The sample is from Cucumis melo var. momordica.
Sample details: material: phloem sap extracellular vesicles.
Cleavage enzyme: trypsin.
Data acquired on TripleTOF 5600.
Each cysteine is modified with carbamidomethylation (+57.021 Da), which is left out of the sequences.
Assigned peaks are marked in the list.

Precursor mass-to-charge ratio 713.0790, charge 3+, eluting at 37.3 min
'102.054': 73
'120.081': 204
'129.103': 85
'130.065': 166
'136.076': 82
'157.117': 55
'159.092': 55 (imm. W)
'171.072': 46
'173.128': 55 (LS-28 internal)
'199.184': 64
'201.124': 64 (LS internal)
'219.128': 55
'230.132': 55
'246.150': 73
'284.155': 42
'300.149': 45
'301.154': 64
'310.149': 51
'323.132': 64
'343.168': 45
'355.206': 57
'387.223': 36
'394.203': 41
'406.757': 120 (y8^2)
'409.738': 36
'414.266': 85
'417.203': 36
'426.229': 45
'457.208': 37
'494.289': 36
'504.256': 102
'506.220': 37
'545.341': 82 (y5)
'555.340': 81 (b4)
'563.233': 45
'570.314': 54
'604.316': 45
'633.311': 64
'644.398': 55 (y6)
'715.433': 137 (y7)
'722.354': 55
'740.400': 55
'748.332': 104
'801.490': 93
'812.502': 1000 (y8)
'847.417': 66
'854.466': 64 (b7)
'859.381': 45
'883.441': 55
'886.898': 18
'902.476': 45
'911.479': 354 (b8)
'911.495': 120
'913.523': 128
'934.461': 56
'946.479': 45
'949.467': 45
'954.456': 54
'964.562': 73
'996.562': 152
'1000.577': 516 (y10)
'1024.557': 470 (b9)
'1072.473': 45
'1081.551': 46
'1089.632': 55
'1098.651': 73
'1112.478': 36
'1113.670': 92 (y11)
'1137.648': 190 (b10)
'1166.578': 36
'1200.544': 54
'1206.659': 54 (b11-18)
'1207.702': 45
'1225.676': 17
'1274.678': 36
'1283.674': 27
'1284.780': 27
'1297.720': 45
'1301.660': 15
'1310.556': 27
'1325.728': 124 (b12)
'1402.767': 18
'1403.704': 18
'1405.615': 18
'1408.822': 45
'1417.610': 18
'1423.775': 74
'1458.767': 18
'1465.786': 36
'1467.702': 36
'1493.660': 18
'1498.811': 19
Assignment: RIWVGQNGLLSTPAVSAVIR [90%]
Modifications: none
Formula: C96H161N29O26
Monoisotopic mass: 2136.2168 Da
Precursor mass error: -0.7 ppm
Backbone bonds with an ion: 9 of 19
Organism: Cucumis melo
Neutral mass: 2136.215 Da
Residues whose order the peaks leave open: R1-V4, G5-N7, S11-T12, S16-R20